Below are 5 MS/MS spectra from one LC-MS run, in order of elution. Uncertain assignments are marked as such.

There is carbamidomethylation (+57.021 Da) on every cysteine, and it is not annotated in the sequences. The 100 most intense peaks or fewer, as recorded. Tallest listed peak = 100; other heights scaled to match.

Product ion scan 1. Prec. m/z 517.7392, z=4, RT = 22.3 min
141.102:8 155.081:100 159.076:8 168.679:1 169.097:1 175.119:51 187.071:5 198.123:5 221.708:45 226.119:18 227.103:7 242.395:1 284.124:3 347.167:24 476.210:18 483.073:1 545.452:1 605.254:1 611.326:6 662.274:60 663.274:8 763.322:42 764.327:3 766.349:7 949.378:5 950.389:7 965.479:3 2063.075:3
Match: GPAGPQ[+0.9840]GPRGDKGETGEQ[+0.9840]GDR
Estimated confidence: low
Neutral mass: 2066.928 Da
Fragment annotation: 141.102 is internal PA-CO; 155.081 is b2; 159.076 is internal TG; 169.097 is internal PA; 175.119 is y1; 187.071 is internal Q[+0.9840]G; 198.123 is a3; 226.119 is b3; 227.103 is internal PQ[+0.9840]; 284.124 is internal GPQ[+0.9840]; 347.167 is y3; 476.210 is y4; 605.254 is y5; 611.326 is internal PRGDKG; 662.274 is y6; 663.274 is y6+i; 763.322 is y7; 764.327 is y7+i; 949.378 is y9

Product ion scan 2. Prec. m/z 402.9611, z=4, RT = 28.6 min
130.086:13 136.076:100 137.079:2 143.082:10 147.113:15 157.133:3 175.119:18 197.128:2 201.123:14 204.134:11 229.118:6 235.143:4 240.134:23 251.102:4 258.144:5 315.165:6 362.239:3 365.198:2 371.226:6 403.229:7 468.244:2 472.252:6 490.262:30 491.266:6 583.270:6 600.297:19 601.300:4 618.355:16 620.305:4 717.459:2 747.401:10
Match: KQ[+0.9840]INDYVEKGTQGK
Estimated confidence: high
Modifications: deamidation on Q2 | Formula: C69H113N19O25 | Taxon: Homo sapiens | Neutral mass: 1607.815 Da
Fragment annotation: 130.086 is y1-NH3; 136.076 is immonium Y; 137.079 is immonium Y+i; 147.113 is y1; 201.123 is internal VE-CO; 204.134 is y2; 229.118 is internal VE; 240.134 is b2-H2O; 258.144 is b2; 315.165 is y3-NH3; 365.198 is y7-H2O^2; 371.226 is b3; 468.244 is b4-NH3; 472.252 is y5-H2O; 490.262 is y5; 491.266 is y5+i; 583.270 is b5-NH3; 600.297 is b5; 601.300 is b5+i; 618.355 is y6; 747.401 is y7

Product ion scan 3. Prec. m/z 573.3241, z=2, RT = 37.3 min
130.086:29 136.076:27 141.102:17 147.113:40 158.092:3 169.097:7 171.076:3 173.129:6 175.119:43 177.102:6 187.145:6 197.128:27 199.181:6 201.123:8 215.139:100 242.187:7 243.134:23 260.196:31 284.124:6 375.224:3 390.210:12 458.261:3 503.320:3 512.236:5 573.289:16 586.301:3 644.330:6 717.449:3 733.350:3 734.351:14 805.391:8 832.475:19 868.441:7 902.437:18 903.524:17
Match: ELAN[+0.9840]TIKN[+0.9840]IK
Estimated confidence: high
Modifications: deamidation on N4 and deamidation on N8 | Formula: C50H88N12O18 | Taxon: Homo sapiens | Neutral mass: 1144.634 Da
Fragment annotation: 130.086 is y1-NH3; 147.113 is y1; 215.139 is a2; 242.187 is y2-H2O; 243.134 is b2; 260.196 is y2; 375.224 is y3; 458.261 is internal N[+0.9840]TIK; 503.320 is y4; 512.236 is b5-H2O; 717.449 is y6; 832.475 is y7; 868.441 is b8-H2O; 903.524 is y8

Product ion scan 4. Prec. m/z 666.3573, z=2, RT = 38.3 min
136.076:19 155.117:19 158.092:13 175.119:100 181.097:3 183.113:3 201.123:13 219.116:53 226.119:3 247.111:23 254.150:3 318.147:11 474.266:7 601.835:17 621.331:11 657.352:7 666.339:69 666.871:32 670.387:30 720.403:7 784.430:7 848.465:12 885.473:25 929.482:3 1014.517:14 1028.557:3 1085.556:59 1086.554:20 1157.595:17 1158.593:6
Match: EPTRQVFAVQ[+0.9840]R
Estimated confidence: high
Modifications: deamidation on Q10 | Formula: C58H94N18O18 | Taxon: Homo sapiens | Neutral mass: 1330.700 Da
Fragment annotation: 158.092 is y1-NH3; 175.119 is y1; 474.266 is y4; 601.835 is y10^2; 621.331 is y5; 657.352 is precursor-H2O^2; 720.403 is y6; 848.465 is y7; 929.482 is b8; 1028.557 is b9; 1157.595 is b10; 1158.593 is b10+i

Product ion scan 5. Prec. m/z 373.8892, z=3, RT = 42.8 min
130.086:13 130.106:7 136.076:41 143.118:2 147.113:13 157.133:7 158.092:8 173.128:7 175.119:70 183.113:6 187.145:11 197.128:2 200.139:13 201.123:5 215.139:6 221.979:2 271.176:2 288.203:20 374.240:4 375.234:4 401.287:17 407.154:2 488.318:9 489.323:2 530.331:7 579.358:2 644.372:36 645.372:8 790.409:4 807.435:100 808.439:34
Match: IAKYNQ[+0.9840]LLR
Estimated confidence: high
Modifications: deamidation on Q6 | Formula: C51H86N14O14 | Neutral mass: 1118.646 Da
Fragment annotation: 136.076 is immonium Y; 157.133 is a2; 158.092 is y1-NH3; 175.119 is y1; 200.139 is internal AK; 271.176 is y2-NH3; 288.203 is y2; 401.287 is y3; 407.154 is internal YNQ[+0.9840]; 530.331 is y4; 644.372 is y5; 645.372 is y5+i; 790.409 is y6-NH3; 807.435 is y6; 808.439 is y6+i

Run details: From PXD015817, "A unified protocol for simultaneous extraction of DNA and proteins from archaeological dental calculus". The sample analysed here came from Homo sapiens. The study tests a unified protocol that extracts DNA and proteins together from archaeological dental calculus, against standard DNA-only and protein-only (FASP) protocols. Calculus from several individuals of differing age and preservation was extracted with both protein protocols at two starting weights (2 mg and 10 mg) and analysed by LC-MS/MS. Calculus UV irradiated, milled and subsampled; proteins extracted with the unified DNA/protein protocol or modified FASP from 2 or 10 mg; tryptic digests run by nanoLC-MS/MS on a Q Exactive HF with an ACQUITY UPLC M-Class system. Conditions of this sample: material: archaeological dental calculus. The protease here was trypsin.